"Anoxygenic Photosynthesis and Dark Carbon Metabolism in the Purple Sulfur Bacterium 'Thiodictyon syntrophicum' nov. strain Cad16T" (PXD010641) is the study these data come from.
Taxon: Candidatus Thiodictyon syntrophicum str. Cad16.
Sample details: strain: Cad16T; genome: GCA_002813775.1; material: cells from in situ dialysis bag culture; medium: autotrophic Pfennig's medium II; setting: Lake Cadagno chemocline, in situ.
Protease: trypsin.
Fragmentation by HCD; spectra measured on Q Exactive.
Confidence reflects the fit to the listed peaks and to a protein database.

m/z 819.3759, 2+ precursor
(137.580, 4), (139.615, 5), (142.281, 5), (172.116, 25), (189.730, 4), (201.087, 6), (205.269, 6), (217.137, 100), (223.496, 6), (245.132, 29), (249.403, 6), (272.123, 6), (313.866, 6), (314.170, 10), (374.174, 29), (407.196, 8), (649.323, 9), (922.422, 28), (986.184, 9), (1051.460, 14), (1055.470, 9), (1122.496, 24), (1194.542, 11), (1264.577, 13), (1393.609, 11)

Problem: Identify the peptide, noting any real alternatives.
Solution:
1) MIEAAAEGSEELMEK, 99%

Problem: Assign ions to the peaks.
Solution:
| m/z | ion |
|---|---|
| 217.137 | a2 |
| 245.132 | b2 |
| 374.174 | b3 |
| 922.422 | y8 |
| 1122.496 | y10 |
| 1051.460 | y9 |
| 1264.577 | y12 |
| 1393.609 | y13 |
| 314.170 | internal IEA |
| 649.323 | y5 |
| 407.196 | y3 |
| 272.123 | internal EAA |
| 201.087 | internal EA |

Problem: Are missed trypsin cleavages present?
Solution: Zero missed sites.